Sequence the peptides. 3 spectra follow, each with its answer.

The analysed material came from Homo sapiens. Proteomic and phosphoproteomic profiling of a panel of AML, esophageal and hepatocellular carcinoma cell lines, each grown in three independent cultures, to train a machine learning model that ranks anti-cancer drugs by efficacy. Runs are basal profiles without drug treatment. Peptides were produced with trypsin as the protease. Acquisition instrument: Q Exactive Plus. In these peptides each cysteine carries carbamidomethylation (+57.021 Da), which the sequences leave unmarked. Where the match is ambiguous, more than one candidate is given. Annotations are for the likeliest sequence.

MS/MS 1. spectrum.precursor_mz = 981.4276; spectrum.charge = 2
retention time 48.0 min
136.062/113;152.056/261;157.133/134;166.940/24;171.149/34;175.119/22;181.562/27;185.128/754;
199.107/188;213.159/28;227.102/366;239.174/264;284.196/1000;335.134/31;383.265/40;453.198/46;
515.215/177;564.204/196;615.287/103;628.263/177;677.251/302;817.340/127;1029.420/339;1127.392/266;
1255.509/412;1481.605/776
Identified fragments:
- y1, 175.119
- y9, 1127.392
- y9++, 564.204
- y11++, 677.251
- b2, 185.128
- b3, 284.196
- b4, 383.265
- y5-H3PO4, 615.287
- y7-H3PO4, 817.340
- y9-H3PO4, 1029.420
- y9-H3PO4++, 515.215
- y11-H3PO4, 1255.509
- y11-H3PO4++, 628.263
- y13-H3PO4, 1481.605
- a2, 157.133
- int PE-CO, 199.107
- int LV, 213.159
- int PE, 227.102
- int PEPE, 453.198
Putative peptide: ALVVPEPEPDSDS[Phospho]NQER - 90%; ALVVPEPEPDS[Phospho]DSNQER - 5%
The fragments leave the site open.
Modified residues: phosphorylation on S13 | Calculated mass: 1960.8415 Da | Mass error: -0.5 ppm | Taxon: Homo sapiens

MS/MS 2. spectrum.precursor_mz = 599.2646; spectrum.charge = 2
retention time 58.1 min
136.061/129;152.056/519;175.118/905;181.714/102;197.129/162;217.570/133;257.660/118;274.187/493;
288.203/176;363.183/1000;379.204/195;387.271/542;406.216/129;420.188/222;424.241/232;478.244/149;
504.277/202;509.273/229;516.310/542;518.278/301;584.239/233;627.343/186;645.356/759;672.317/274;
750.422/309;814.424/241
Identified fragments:
- y1, 175.118
- y2, 274.187
- y3, 387.271
- y4, 516.310
- y5, 645.356
- y5-H2O, 627.343
- b5-H3PO4, 584.239
- a2, 197.129
Putative peptide: [Gln->pyro-Glu]-QIT[Phospho]M[Oxidation]EELVR - 99%
Modified residues: cyclisation to pyroglutamate on the N-terminus, phosphorylation on T3 and oxidation on M4 | Calculated mass: 1196.5148 Da | Mass error: -0.2 ppm | Taxon: Homo sapiens

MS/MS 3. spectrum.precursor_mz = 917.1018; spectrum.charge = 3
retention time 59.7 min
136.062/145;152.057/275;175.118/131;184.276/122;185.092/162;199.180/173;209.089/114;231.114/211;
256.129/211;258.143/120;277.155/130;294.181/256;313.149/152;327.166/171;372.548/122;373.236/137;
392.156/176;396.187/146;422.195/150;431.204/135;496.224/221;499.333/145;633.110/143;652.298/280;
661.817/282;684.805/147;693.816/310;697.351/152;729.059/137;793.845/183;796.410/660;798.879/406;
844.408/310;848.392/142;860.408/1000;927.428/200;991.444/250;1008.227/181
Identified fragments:
- y1, 175.118
- y7, 860.408
- y8, 991.444
- y8++, 496.224
- y12++, 652.298
- y7-CH4SO, 796.410
- y7-NH3++, 422.195
- y13-H3PO4++, 693.816
- y15-H3PO4++, 798.879
- b6-NH3, 697.351
- a2, 199.180
- int PSGA, 313.149
- int PLT[Phospho], 392.156
Putative peptide: LLQETELVEPLT[Phospho]PSGAMPNQAQM[Oxidation]R - 85%; other - 15%
Modified residues: phosphorylation on T12 and oxidation on M23 | Calculated mass: 2748.2864 Da | Mass error: -1.0 ppm | Taxon: Homo sapiens